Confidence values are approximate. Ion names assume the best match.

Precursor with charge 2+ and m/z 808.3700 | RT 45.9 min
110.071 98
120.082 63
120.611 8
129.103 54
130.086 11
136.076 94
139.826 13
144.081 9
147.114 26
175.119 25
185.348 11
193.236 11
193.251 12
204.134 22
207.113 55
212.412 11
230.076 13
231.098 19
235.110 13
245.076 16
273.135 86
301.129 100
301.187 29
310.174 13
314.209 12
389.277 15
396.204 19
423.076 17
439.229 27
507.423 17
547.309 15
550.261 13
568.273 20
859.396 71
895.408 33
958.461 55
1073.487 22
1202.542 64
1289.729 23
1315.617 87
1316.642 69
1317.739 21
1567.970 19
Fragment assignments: 175.119 -> y1 +R, 439.229 -> y3 +YT, 568.273 -> y4 +E, 859.396 -> y7 +GSF, 958.461 -> y8 +V, 1073.487 -> y9 +D, 1202.542 -> y10 +E, 1315.617 -> y11 +L, 301.129 -> b2 +HY, 550.261 -> y4-H2O, 396.204 -> b3-H2O, 273.135 -> a2, 245.076 -> int ED, 110.071 -> imm H, 120.082 -> imm F, 136.076 -> imm Y
Best candidate: HYLEDVGSFEYTR (firm, 99%)
Chemical formula: C73H102N18O24 | Theoretical neutral mass: 1614.7314 Da | Error: -3.7 ppm | Intensity explained: 60% | Backbone bonds with an ion: 8 of 12 | Organism: Homo sapiens | Neutral mass: 1614.725 Da

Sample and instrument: The sample analysed here came from Homo sapiens. For these spectra the fragmentation method was HCD.